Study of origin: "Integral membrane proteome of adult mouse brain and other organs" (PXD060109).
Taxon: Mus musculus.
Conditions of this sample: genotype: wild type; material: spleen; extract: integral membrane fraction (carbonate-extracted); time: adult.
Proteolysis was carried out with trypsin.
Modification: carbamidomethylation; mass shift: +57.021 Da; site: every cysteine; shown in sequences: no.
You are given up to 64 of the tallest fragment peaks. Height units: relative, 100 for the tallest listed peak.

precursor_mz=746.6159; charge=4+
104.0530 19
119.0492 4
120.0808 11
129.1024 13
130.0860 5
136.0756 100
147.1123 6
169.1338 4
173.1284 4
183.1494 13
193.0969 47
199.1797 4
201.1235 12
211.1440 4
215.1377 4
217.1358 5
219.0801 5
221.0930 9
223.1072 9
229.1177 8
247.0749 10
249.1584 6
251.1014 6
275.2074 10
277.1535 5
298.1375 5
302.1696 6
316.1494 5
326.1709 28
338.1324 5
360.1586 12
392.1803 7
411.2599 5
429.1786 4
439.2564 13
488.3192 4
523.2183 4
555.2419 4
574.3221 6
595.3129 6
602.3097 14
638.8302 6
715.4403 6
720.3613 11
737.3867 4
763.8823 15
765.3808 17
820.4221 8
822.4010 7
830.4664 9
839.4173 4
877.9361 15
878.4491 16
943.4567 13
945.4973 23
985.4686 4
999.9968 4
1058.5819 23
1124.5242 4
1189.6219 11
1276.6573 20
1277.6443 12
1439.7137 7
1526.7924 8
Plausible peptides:
1. GYPIDLYYLMDLSYSMLDDLNNVKK (confidence 0.99)
Modified residues: none
Error: -1.7 ppm
Share of listed intensity explained: 84%
Cleavages seen: 17 of 24
Organism: Mus musculus
Residues whose order the peaks leave open: G1-Y2, P3-Y7, L20-N21, N22-V23
What each peak is: y1 147.1123; y2 275.2074; y4 488.3192; y6 715.4403; y7 830.4664; y8 945.4973; y9 1058.5819; y10 1189.6219; y10^2 595.3129; y11 1276.6573; y11^2 638.8302; y12 1439.7137; y12^2 720.3613; y13^2 763.8823; y14^2 820.4221; y15^2 877.9361; y16^2 943.4567; y17^2 999.9968; b2 221.0930; b7 822.4010; b8 985.4686; y1-H2O 129.1024; y1-NH3 130.0860; a2 193.0969; int(LS-CO) 173.1284; int(PI-CO) 183.1494; int(LS) 201.1235; int(PI) 211.1440; int(SM) 219.0801; int(SY-CO) 223.1072; int(ID) 229.1177; int(MD) 247.0749; int(LY-CO) 249.1584; int(SY) 251.1014; int(LY) 277.1535; int(DLS-H2O) 298.1375; int(DLS) 316.1494; int(PID) 326.1709; int(SYS) 338.1324; int(LMD) 360.1586; int(DLY) 392.1803; int(PIDL) 439.2564; int(YLMD) 523.2183; int(DLYY) 555.2419; int(PIDLYY) 765.3808; immonium M 104.0530; immonium Y 136.0756